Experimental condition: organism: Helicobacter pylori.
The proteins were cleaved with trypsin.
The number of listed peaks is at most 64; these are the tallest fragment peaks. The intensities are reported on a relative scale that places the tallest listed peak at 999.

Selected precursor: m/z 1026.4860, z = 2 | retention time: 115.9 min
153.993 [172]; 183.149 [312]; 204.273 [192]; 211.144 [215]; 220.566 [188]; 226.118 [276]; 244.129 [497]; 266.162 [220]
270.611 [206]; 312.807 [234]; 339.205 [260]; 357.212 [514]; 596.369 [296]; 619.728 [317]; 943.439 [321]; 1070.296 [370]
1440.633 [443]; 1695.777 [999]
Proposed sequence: DKIPLYTDYGDFYTNAR 0.60
Measured neutral mass: 2050.957 Da
Annotated peaks:
183.149 → int IP-28
211.144 → int IP
226.118 → b2-18
244.129 → b2
339.205 → b3-18
357.212 → b3
943.439 → y8
1695.777 → y14